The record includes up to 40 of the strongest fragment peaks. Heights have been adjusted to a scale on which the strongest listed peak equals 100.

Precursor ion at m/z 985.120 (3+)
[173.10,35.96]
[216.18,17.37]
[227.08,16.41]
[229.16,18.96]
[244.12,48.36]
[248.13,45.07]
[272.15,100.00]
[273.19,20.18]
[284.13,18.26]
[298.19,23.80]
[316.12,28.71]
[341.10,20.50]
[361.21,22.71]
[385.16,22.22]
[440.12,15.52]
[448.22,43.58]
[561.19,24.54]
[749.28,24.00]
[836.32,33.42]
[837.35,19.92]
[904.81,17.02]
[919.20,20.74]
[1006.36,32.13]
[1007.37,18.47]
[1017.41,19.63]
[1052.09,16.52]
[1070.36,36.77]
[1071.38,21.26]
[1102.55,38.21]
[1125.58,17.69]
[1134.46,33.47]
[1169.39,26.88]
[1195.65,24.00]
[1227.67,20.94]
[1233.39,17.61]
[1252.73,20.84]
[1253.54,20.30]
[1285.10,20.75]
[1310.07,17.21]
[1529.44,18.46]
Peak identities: 173.10 b2 | 244.12 a3 | 248.13 y2 | 272.15 b3 | 361.21 y3 | 385.16 b4 | 448.22 y4 | 561.19 y5 | 749.28 y7 | 836.32 y8 | 837.35 y8 13C | 904.81 y16^2 | 1017.41 y18-H2O^2 | 1070.36 y10 | 1071.38 y10 13C | 1102.55 b20^2 | 1125.58 y20-H2O^2 | 1134.46 y20^2 | 1227.67 y22^2 | 1233.39 y11 | 1285.10 y23^2
Peptide: DGVLDSVTDQDSKD[+57.0215]STYSM[+15.9949]SSTLSLTK - outside chance; else DGVLDSVTDQDSK[+57.0215]DSTYSM[+15.9949]SSTLSLTK - outside chance; else DGVLDSVTDQD[+57.0215]SKDSTYSM[+15.9949]SSTLSLTK - outside chance; else DGVLDSVTD[+57.0215]QDSKDSTYSM[+15.9949]SSTLSLTK - outside chance
These differ only in where the modification sits.

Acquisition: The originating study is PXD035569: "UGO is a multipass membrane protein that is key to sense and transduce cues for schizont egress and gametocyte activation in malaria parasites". Species sampled: Plasmodium berghei ANKA. Sample conditions: strain: ANKA; material: purified gametocytes; extract: co-immunoprecipitation, on-bead trypsin digest. The proteins underwent trypsin digestion. Spectrometer: Orbitrap Fusion Lumos. Fragments were measured at unit resolution, so match them within 0.5 m/z.